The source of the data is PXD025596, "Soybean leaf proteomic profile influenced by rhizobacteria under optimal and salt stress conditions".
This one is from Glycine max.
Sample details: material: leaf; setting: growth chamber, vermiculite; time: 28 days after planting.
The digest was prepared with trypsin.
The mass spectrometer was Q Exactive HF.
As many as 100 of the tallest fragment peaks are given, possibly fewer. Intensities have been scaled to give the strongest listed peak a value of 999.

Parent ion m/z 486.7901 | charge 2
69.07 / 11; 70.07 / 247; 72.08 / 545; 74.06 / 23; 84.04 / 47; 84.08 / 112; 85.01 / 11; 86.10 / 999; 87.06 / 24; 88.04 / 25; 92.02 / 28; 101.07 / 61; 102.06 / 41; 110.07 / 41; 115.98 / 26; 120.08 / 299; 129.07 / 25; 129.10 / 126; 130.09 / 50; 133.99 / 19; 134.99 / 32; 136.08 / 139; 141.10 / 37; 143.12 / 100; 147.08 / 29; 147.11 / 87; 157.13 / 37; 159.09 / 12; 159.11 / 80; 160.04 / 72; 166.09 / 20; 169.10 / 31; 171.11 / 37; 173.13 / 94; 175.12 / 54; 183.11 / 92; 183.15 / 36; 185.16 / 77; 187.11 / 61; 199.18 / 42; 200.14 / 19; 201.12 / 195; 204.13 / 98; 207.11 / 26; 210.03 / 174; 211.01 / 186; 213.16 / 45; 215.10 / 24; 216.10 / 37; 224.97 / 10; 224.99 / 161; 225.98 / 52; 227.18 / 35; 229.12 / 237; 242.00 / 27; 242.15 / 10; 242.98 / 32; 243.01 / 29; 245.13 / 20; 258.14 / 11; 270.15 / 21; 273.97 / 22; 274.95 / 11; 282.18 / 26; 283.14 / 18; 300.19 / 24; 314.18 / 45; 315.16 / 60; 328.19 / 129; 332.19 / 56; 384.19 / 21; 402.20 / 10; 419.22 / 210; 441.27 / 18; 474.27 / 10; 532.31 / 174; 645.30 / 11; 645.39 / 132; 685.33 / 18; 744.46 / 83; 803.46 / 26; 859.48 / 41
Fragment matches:
imm V 72.08
imm Q-NH3 84.04
imm K-NH3 84.08
imm L/I 86.10
imm D 88.04
imm Q 101.07
y1-H2O 129.10
y1-NH3 130.09
y1 147.11
int. VL-CO 185.16
y2-NH3 187.11
int. LL-CO 199.18
a2 201.12
y2 204.13
int. VL 213.16
int. DV 215.10
int. SQ 216.10
int. LL 227.18
b2 229.12
y5-NH3²⁺ 258.14
a3 300.19
y3-H2O 314.18
y3-NH3 315.16
b3 328.19
y3 332.19
y4-NH3 402.20
y4 419.22
b4 441.27
y5 532.31
y6 645.39
y7 744.46
y8 859.48
ID: LDVLLSQGK 0.99
Modified residues: none
Chemical formula: C43H77N11O14
Precursor mass error: +0.5 ppm
Source protein: UTP--glucose-1-phosphate uridylyltransferase (LOC100794066, I1LM73)
Position in protein: 211-219
Taxon: Glycine max
Observed mass: 971.566 Da
Residues the ladder does not order: none